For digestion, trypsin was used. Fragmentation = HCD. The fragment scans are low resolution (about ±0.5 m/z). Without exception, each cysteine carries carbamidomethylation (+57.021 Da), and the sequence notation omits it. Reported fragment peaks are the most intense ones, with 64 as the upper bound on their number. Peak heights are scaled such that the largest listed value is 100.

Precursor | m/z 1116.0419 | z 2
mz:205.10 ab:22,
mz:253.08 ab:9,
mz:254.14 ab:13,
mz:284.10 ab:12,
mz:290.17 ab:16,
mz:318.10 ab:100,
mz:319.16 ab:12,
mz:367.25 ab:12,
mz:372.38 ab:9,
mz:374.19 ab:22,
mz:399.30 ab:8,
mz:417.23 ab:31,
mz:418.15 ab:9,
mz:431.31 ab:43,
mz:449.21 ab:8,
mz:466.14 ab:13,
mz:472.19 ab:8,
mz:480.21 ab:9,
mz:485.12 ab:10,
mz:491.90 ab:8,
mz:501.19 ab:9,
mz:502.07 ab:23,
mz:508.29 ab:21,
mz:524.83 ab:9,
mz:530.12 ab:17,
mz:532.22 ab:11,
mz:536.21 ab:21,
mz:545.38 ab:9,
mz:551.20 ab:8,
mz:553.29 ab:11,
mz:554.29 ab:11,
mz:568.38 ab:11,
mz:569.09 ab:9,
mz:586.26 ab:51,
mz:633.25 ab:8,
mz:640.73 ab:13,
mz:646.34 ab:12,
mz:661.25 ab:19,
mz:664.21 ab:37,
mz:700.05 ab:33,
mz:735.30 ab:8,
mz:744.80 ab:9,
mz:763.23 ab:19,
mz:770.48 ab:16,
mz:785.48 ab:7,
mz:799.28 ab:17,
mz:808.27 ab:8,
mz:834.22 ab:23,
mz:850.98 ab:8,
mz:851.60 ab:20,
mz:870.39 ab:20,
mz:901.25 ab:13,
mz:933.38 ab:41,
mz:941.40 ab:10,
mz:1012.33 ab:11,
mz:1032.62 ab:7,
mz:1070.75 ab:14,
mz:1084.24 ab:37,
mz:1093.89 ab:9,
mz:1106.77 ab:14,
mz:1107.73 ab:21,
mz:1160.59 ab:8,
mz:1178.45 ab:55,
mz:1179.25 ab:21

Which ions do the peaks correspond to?
417.23 (y3), 532.22 (y4), 1178.45 (y9), 851.60 (y14++), 205.10 (b2), 318.10 (b3), 431.31 (b4), 530.12 (b5), 1160.59 (y9-H2O), 290.17 (a3), 633.25 (a6), 661.25 (y5 or b6), 418.15 (y3 isotope)

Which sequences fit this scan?
M(+15.99)GLLVMAYGTPYKEEDIER - confident, 99%

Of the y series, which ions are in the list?
y3, y4, y9 and y14.

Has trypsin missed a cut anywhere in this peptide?
The enzyme failed to cut after K13, giving a count of 1.

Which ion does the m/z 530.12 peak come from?
m/z: 530.12 | Ion: b5 | Description: the first 5 residues (MGLLV), charge 1+

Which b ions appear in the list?
b2, b3, b4 and b5.